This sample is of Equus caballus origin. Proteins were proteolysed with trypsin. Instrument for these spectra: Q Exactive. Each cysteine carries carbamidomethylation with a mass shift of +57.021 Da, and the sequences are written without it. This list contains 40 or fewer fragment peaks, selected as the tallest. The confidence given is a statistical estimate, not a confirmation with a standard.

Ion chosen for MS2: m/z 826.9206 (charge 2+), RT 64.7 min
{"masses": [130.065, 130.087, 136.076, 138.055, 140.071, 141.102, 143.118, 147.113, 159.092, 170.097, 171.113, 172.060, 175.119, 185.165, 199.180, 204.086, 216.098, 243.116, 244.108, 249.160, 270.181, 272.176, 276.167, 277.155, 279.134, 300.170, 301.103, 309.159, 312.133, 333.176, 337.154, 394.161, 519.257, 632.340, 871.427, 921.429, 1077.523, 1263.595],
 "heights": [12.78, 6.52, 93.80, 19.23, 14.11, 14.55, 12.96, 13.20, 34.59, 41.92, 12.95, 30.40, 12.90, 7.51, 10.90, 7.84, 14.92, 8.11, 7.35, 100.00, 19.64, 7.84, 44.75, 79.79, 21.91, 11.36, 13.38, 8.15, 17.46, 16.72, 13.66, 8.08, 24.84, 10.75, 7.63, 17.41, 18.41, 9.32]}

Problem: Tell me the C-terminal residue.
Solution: K, lysine.

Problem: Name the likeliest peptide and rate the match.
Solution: YLIWGVSSDLWGEK
Probability correct: 0.99

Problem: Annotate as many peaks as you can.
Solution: 130.09 = y1-NH3, 136.08 = imm Y, 147.11 = y1, 159.09 = imm W, 244.11 = WG internal, 249.16 = a2, 272.18 = IW-CO internal, 277.16 = b2, 300.17 = IW internal, 333.18 = y3, 519.26 = y4, 632.34 = y5, 921.43 = y8, 1077.52 = y10, 1263.60 = y11

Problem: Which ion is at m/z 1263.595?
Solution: m/z 1263.595: y11, the last 11 residues (WGVSSDLWGEK), charge 1+.

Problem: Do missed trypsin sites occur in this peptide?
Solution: Zero missed sites.

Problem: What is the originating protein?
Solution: Complement C3 (C3, A0A9L0RG95), residues 1675 to 1688.